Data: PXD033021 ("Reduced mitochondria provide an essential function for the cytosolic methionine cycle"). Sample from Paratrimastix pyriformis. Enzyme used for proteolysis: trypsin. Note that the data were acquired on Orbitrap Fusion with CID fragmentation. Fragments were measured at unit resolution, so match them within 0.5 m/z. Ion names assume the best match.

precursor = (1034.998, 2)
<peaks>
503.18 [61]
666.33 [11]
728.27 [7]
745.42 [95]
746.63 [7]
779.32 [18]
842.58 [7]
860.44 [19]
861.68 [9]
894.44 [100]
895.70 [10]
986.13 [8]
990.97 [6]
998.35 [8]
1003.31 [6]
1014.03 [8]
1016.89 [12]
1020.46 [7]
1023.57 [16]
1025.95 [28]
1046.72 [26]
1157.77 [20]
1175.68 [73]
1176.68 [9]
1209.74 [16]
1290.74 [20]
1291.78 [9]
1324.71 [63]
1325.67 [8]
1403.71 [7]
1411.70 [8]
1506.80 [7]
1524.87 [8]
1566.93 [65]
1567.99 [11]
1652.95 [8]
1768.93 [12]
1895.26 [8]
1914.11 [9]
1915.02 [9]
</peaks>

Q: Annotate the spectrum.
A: {"503.18": "b3+", "666.33": "b4+", "745.42": "y6+", "779.32": "b5+", "842.58": "y7-H2O+", "860.44": "y7+", "894.44": "b6+", "1023.57": "b7+", "1025.95": "parent-H2O++", "1046.72": "y9+", "1157.77": "y10-H2O+", "1175.68": "y10+", "1176.68": "y10+ M+1", "1209.74": "b9+", "1290.74": "y11+", "1291.78": "y11+ M+1", "1324.71": "b10+", "1325.67": "b10+ M+1", "1403.71": "y12+", "1411.70": "b11+", "1506.80": "b12-H2O+", "1524.87": "b12+", "1566.93": "y13+", "1567.99": "y13+ M+1", "1652.95": "b13+", "1768.93": "y15+"}

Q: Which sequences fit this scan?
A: (+229.16)-ASDYLDEGEDSLQIER, 99%

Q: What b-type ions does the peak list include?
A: b3, b4, b5, b6, b7, b9, b10, b11, b12 and b13.

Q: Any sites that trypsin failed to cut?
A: None were missed.